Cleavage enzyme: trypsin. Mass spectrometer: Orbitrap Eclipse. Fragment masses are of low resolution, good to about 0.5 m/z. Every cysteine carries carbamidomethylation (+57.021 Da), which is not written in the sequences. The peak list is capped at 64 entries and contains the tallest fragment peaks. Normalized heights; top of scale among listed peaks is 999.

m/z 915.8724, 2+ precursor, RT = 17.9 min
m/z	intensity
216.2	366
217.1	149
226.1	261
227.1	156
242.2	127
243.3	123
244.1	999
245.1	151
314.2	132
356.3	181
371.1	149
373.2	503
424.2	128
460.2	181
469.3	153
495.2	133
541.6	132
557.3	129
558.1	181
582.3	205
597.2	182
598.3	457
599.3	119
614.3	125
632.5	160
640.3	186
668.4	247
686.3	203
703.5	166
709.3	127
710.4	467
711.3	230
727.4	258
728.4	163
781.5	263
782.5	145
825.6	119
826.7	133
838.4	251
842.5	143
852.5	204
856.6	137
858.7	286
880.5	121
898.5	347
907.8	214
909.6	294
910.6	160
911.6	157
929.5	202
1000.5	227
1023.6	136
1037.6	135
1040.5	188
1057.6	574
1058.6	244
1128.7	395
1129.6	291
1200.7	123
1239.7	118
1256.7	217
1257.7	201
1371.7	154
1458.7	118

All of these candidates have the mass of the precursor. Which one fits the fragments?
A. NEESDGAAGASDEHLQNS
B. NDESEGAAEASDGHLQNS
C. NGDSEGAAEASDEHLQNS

NEESDGAAGASDEHLQNS (A).

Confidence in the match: highly likely, 95%
Peak assignments: b2 at 244.1, y10 at 1057.6, b3 at 373.2, y6-17 at 710.4, y5 at 598.3, y11 at 1128.7, a2 at 216.2, y11 13C at 1129.6, b2-18 at 226.1, y6 at 727.4, y10 13C at 1058.6, y6-17 13C at 711.3, y9 at 1000.5, y13 at 1256.7, b7-17 at 686.3, y8 at 929.5, y13 13C at 1257.7, y10-17 at 1040.5, b5-17 at 558.1, b4 at 460.2, b3-17 at 356.3, b7 at 703.5, b6 at 632.5, y14 at 1371.7, y7 at 842.5, b5-18 at 557.3, y6-18 at 709.3, b6-18 at 614.3, y5 13C at 599.3, y15 at 1458.7